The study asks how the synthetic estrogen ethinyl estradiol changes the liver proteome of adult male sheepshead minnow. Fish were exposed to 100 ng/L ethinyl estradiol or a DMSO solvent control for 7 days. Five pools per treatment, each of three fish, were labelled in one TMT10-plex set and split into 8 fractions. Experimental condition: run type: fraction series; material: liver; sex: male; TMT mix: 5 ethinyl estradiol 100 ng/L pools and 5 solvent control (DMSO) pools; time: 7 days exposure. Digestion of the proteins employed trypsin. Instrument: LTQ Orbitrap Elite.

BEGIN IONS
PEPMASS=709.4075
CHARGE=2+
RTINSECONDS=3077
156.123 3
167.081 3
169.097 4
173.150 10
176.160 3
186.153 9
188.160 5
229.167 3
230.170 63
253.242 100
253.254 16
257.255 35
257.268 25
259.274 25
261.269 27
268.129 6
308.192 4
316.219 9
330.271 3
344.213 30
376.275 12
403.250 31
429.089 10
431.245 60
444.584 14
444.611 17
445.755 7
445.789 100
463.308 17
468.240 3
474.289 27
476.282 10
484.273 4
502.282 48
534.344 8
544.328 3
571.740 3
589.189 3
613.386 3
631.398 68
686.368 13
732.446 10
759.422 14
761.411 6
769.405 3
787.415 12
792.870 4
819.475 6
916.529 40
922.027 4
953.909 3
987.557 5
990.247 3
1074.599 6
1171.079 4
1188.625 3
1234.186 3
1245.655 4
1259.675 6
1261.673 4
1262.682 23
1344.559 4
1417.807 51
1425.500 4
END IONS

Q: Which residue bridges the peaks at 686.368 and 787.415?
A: The residue matching the gap of 101.047 is threonine (T), residue mass 101.048.

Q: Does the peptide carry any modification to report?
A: Yes, list a TMT 6/10/11-plex tag on the N-terminus and a TMT 6/10/11-plex tag on K10.

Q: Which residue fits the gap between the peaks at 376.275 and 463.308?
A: The peaks are 87.033 apart, matching serine (S) with residue mass 87.032.

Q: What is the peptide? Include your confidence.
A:
- [TMT6plex]-NSAPSTPASK[TMT6plex] | very high

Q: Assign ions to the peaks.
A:
230.170,cleaved tag
316.219,a(1)
344.213,b(1)
376.275,y(1)
403.250,a(2)
431.245,b(2)
463.308,y(2)
474.289,a(3)
484.273,b(3)-H2O
502.282,b(3)
534.344,y(3)
613.386,y(4)-H2O
631.398,y(4)
686.368,b(5)
732.446,y(5)
759.422,a(6)
769.405,b(6)-H2O
787.415,b(6)
819.475,y(6)
916.529,y(7)
1074.599,y(9)
1417.807,parent

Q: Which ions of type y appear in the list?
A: y1, y2, y3, y4, y5, y6, y7 and y9.